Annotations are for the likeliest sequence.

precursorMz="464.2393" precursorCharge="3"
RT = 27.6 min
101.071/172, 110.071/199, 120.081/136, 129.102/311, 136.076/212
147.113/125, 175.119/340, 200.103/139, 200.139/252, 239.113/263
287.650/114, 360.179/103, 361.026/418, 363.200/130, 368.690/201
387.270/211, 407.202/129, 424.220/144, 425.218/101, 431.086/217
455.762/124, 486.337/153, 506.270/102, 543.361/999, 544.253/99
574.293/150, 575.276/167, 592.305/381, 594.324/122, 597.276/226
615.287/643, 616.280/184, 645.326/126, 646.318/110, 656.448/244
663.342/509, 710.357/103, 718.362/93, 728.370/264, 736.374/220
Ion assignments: 175.119 = y1+, 363.200 = y3+, 592.305 = y5+, 663.342 = y6+, 645.326 = y12++, 239.113 = b2+, 544.253 = b5+, 615.287 = b6+, 728.370 = b7+, 574.293 = y5-H2O+, 575.276 = y5-NH3+, 287.650 = y5-H2O++, 646.318 = y6-NH3+, 597.276 = b6-H2O+, 710.357 = b7-H2O+, 200.103 = int. AQ, 101.071 = imm Q, 110.071 = imm H, 120.081 = imm F
Call: THTGFAIAQTTSR
Match confidence: confident, 99%
PTMs: none | Chemical formula: C59H95N19O20 | Calculated mass: 1389.7001 Da | Error: -2.9 ppm | Matched intensity: 48% | From protein: Glucose-methanol-choline oxidoreductase N-terminal domain-containing protein (A0A7M7G9C6) | Observed mass: 1389.696 Da | Residues whose order the peaks leave open: T3-F5, Q9-T10, T11-S12
Another precursor seems to contribute: KGHTPSQIGVVLR [z=3] - 387.270 = y3+, 486.337 = y4+, 543.361 = y5+, 656.448 = y6+, 736.374 = b7+

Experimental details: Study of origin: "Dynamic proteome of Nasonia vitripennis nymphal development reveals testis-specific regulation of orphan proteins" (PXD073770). Species: Nasonia vitripennis. Digestion was done with trypsin. Run on Q Exactive HF.